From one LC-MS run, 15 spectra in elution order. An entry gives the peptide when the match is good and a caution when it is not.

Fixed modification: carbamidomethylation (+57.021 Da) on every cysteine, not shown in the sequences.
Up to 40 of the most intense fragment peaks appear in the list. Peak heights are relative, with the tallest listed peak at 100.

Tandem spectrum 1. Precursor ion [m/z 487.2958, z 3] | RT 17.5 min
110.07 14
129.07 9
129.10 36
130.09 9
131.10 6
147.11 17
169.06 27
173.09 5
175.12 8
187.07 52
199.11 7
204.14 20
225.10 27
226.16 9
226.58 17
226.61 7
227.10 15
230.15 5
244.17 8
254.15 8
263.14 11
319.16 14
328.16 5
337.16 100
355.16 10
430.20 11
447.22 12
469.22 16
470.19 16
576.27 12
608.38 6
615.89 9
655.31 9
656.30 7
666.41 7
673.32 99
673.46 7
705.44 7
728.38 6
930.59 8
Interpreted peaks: 129.10 y1-H2O, 147.11 y1, 130.09 y1-NH3, 129.07 b2, 226.16 y2-H2O, 615.89 y12^2, 930.59 y9, 244.17 y2, 705.44 y7, 666.41 y13^2, 608.38 y6
Proposed peptides: {"GATATKPKPPPIGPK": "90%"}
Elemental formula: C67H114N18O18
Bonds covered: 7 of 14

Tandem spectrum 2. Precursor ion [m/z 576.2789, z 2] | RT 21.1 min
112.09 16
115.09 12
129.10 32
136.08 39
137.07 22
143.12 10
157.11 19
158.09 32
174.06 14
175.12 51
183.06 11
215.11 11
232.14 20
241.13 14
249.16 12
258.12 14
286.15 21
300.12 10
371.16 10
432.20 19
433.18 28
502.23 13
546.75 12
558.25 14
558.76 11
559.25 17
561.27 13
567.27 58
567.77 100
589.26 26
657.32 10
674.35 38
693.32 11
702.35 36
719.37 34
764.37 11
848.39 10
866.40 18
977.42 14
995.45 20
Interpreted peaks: 567.77 precursor-NH3^2, 567.27 precursor-H2O^2, 175.12 y1, 674.35 a6, 702.35 b6, 158.09 y1-NH3, 433.18 y3-NH3, 589.26 b5, 286.15 b2, 232.14 y2, 995.45 y8, 432.20 y3-H2O, 157.11 y1-H2O, 866.40 y7, 112.09 imm R-NH3, 977.42 b8, 502.23 b4, 561.27 a5, 215.11 y2-NH3, 848.39 y7-H2O
Proposed peptides: {"RESESLW[+31.9898]GR": "90%"}
Elemental formula: C47H74N16O18
Bonds covered: 7 of 8
Source protein: Photosystem II protein D1 (psbA, P83755)

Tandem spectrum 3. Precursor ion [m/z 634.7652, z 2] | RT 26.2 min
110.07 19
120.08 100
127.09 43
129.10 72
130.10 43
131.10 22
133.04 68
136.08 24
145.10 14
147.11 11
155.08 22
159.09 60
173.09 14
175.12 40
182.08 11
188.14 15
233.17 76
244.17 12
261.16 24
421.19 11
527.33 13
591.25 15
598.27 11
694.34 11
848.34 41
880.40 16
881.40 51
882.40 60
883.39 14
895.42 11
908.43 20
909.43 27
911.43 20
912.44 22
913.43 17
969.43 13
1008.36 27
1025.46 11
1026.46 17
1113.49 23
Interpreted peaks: 120.08 imm F, 233.17 a2, 133.04 imm C(cam), 848.34 y7, 1008.36 y8, 136.08 imm Y, 261.16 b2, 110.07 imm H, 591.25 y5, 182.08 y1, 421.19 b3
Proposed peptides: {"FLCPCHGSQY": "60%"}

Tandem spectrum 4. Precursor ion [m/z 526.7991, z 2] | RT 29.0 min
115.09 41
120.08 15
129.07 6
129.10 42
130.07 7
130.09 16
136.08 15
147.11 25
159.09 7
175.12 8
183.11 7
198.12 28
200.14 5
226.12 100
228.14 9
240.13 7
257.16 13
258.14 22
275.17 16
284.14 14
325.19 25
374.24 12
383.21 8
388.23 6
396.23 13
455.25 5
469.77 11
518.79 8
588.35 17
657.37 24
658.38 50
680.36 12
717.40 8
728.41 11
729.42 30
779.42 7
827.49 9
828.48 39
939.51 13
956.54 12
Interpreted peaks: 226.12 b2, 129.10 y1-H2O, 198.12 a2, 147.11 y1, 325.19 b3, 657.37 y5, 258.14 y2-NH3, 130.09 y1-NH3, 275.17 y2, 284.14 internal PW, 396.23 b4, 257.16 y2-H2O, 374.24 y3, 728.41 y6, 827.49 y7, 228.14 internal QV, 383.21 internal PWV, 159.09 imm W, 200.14 internal QV-CO
Proposed peptides: {"PQVAPWVQK": "99%"}
Elemental formula: C50H77N13O12
Bonds covered: 6 of 8

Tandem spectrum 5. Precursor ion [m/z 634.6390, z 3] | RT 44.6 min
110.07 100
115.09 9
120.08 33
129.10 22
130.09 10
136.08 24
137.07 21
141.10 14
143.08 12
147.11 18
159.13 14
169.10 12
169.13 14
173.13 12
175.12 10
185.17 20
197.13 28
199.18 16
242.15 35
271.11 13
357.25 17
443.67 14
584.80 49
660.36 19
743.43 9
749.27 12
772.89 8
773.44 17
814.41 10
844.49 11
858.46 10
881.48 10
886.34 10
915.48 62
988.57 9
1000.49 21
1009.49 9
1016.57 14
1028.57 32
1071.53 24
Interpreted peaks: 110.07 imm H, 242.15 internal GIA, 120.08 imm F, 660.36 b5, 773.44 b6, 443.67 y7^2, 1016.57 b9, 271.11 y2, 749.27 y6, 844.49 b7, 886.34 y7, 988.57 a9, 772.89 b13^2
Proposed peptides: {"RIWFGIATAHDFESHD": "90%"}
Elemental formula: C87H120N24O25
Bonds covered: 7 of 15

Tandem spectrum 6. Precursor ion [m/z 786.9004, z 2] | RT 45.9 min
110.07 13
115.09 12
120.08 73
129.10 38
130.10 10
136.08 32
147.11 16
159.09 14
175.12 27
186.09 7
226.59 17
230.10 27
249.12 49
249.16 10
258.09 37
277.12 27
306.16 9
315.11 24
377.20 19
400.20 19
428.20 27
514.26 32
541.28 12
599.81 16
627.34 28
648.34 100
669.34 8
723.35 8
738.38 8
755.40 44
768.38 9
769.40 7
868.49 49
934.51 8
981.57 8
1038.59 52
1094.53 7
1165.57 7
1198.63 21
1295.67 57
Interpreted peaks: 648.34 y11^2, 120.08 imm F, 1295.67 y11, 1038.59 y9, 249.12 a2, 868.49 y7, 755.40 y6, 258.09 internal PC, 514.26 y4, 627.34 y5, 230.10 internal PC-CO, 277.12 b2, 175.12 y1, 428.20 internal PCGL, 315.11 internal PCG, 1198.63 y10, 377.20 y3, 599.81 y10^2, 110.07 imm H, 541.28 internal PCGLI, 306.16 y2, 669.34 internal PCGLIQ, 981.57 y8, 738.38 y6-NH3
Proposed peptides: {"FEPCGLIQLHAMR with an M+1 precursor": "99%"}
Elemental formula: C69H110N20O18S2
Bonds covered: 11 of 12

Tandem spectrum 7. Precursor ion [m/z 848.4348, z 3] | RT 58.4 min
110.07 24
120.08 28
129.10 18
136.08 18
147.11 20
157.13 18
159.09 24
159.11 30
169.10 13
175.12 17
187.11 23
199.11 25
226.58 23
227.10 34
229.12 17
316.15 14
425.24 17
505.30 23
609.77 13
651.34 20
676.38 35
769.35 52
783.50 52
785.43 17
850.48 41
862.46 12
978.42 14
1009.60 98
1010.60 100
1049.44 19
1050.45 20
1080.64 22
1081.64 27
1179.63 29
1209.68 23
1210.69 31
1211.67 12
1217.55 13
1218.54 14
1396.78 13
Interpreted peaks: 1010.60 y9+i, 1009.60 y9, 783.50 y7, 1210.69 y11+i, 1081.64 y10+i, 1209.68 y11, 505.30 y9^2, 1080.64 y10, 651.34 internal PEPVEV, 1050.45 b12+i, 147.11 y1, 1049.44 b12, 129.10 y1-H2O, 425.24 internal PVEV, 316.15 internal SVE, 1218.54 b14-H2O+i, 978.42 b11, 1217.55 b14-H2O
Proposed peptides: {"SSDSGSTSPTAAVSVEAPEPVEVIVK": "90%"}
Elemental formula: C108H179N27O43
Bonds covered: 7 of 25

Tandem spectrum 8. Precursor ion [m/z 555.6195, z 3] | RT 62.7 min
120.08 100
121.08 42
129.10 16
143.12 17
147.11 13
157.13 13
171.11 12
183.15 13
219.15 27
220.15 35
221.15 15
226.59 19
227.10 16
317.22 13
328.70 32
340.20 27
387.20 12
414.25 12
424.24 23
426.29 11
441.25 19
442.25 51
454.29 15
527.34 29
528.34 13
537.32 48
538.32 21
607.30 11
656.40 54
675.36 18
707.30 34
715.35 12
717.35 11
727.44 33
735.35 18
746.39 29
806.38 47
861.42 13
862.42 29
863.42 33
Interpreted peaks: 120.08 imm F, 806.38 y7, 707.30 y6, 746.39 b7, 675.36 b6, 129.10 y1-H2O, 147.11 y1, 387.20 internal PFAA
Proposed peptides: {"PVYPFAAIVGQDEMK": "80%"}

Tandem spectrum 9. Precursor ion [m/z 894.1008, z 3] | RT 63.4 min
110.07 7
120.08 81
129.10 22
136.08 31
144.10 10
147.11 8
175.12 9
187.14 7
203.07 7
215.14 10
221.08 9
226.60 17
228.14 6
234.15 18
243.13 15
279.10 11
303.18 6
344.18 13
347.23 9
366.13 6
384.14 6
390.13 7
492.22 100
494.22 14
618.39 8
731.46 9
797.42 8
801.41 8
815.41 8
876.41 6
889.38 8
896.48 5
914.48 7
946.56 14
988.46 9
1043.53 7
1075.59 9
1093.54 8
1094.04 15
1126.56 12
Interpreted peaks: 129.10 y1-H2O, 234.15 y2, 946.56 y9, 347.23 y3, 731.46 y7, 147.11 y1, 618.39 y6, 889.38 b7, 203.07 a2
Proposed peptides: {"DDIKECQVNLDNCESQLSALLSK with an M+1 precursor": "80%"}

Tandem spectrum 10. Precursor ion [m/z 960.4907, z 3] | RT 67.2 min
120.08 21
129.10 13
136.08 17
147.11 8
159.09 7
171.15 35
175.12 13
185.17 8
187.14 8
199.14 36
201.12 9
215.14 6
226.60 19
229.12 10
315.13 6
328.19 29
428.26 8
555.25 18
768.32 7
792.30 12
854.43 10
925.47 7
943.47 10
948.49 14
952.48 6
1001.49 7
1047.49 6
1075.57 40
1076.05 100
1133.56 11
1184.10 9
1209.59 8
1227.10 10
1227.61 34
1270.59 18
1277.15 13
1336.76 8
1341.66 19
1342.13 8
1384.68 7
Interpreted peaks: 199.14 b2, 171.15 a2, 328.19 b3, 120.08 imm F, 555.25 y5, 175.12 y1, 854.43 y8, 1227.10 y23^2
Proposed peptides: {"VVEVSTDPSAPSRPVDELFSVIPED[-18.0106]GR": "30%", "VVEVSTDPSAPSRPVDELFSVIPE[-18.0106]DGR": "5%"}
Too few site-determining ions to place the modification firmly.

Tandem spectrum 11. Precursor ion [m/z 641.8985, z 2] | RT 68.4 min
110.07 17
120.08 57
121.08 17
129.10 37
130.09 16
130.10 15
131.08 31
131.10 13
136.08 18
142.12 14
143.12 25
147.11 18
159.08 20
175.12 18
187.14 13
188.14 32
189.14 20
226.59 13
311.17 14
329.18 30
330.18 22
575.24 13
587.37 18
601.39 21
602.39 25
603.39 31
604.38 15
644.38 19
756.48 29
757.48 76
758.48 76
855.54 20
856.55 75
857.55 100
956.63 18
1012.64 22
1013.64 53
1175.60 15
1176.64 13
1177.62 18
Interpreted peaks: 131.08 a2, 329.18 b4, 756.48 y7, 159.08 b2, 855.54 y8, 175.12 y1, 311.17 b4-H2O
Proposed peptides: {"SALGVVGLALNLR": "80%"}

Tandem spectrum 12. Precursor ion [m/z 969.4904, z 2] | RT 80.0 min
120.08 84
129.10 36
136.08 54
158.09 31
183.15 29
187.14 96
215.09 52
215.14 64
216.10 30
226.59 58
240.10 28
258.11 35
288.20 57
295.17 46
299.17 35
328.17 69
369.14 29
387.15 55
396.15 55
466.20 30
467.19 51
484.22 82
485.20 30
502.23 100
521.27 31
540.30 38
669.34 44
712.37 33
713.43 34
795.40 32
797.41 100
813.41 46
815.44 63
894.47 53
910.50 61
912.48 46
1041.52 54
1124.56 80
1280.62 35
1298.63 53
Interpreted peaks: 502.23 b5, 484.22 b5-H2O, 387.15 internal EEQ, 136.08 imm Y, 1041.52 b10, 894.47 b9-H2O, 1298.63 b12, 813.41 b8, 912.48 b9, 295.17 y2, 669.34 internal PLTVEE, 540.30 internal PLTVE, 1280.62 b12-H2O, 712.37 b7, 795.40 b8-H2O, 216.10 b2, 485.20 b5-NH3
Proposed peptides: {"QSQSAPLTVEEQIMTIY": "99%"}
Elemental formula: C84H136N20O30S
Bonds covered: 8 of 16
Source protein: ATP synthase subunit alpha, chloroplastic (atpA, P56757)

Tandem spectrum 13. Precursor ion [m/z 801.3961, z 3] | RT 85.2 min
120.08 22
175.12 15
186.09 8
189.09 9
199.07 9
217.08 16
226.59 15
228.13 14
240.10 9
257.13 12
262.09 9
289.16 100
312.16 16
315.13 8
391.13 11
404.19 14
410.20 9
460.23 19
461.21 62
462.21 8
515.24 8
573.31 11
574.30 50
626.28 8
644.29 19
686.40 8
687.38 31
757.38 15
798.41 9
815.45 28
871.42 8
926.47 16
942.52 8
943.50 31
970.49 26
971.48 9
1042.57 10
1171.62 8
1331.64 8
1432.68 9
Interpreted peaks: 289.16 y2, 461.21 y4, 574.30 y5, 687.38 y6, 943.50 y8, 815.45 y7, 970.49 b9, 644.29 b6, 312.16 b3-H2O, 926.47 y8-NH3, 217.08 b2, 757.38 b7, 175.12 y1, 404.19 y3, 228.13 internal IN, 257.13 internal QQ, 391.13 internal TCE, 1042.57 y9, 199.07 b2-H2O, 1432.68 y12, 798.41 y7-NH3, 262.09 internal TC, 189.09 a2, 315.13 internal GQE, 871.42 b8, 1171.62 y10, 626.28 b6-H2O, 186.09 internal GQ, 1331.64 y11
Proposed peptides: {"DTLGQEINVTCEVQQLLGN[+0.9840]NR": "95%"}
Elemental formula: C98H164N30O38S
Bonds covered: 16 of 20
Source protein: ATP synthase subunit beta, chloroplastic (atpB, P19366)

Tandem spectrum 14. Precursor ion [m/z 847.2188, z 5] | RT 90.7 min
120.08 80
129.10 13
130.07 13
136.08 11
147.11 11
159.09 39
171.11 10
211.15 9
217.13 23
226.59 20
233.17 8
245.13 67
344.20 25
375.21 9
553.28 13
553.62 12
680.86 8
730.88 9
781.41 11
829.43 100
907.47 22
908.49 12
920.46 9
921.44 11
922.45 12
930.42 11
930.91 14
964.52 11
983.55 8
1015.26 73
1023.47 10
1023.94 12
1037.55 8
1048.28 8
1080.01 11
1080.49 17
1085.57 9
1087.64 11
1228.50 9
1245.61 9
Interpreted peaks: 829.43 y14^2, 120.08 imm F, 159.09 imm W, 907.47 y16^2, 553.28 y14^3, 129.10 y1-H2O, 136.08 imm Y, 147.11 y1, 1085.57 y8, 1037.55 y18^2
Proposed peptides: {"MFFEEHEDYKFN[+0.9840]GLAWLFLGVPTSSSLLYKEEFEK": "40%", "MFFEEHEDYKFNGLAWLFLGVPTSSSLLYKEEFEK with an M+1 precursor": "15%"}
The 1 Da shift has two readings: isotope or deamidation.

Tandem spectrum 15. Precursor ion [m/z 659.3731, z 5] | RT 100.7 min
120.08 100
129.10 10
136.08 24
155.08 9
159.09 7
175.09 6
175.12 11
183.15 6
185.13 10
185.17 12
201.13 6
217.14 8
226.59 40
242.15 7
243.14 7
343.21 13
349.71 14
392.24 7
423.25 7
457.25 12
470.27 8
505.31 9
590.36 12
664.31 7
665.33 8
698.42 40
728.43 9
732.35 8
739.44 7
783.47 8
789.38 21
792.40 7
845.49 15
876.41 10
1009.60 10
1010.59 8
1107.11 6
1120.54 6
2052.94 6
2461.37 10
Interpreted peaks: 120.08 imm F, 789.38 y8, 343.21 y3, 457.25 y4, 590.36 b13^2, 175.12 y1, 185.13 internal IA, 876.41 y9, 1009.60 b11, 505.31 b11^2, 728.43 b8, 155.08 internal GP, 732.35 y7, 242.15 internal AIG, 1120.54 y11, 201.13 internal SL
Proposed peptides: {"KGSLGTIAPLAIGLIVGANILAAGPFSGGSMNPAR with an M+1 precursor": "70%", "KGSLGTIAPLAIGLIVGAN[+0.9840]ILAAGPFSGGSMNPAR": "15%"}
The 1 Da shift has two readings: isotope or deamidation.

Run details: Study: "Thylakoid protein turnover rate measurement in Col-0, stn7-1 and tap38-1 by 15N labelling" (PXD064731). The specimen is from Arabidopsis thaliana. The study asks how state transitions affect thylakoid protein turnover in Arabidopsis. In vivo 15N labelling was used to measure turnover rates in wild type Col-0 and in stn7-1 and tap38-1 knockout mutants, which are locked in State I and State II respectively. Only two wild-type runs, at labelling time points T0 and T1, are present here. Sample conditions: strain: Col-0; genotype: wild type; treatment: 15N metabolic labelling. Cleavage enzyme: trypsin. For these measurements the instrument was Orbitrap Exploris 240 and fragmentation was done by HCD.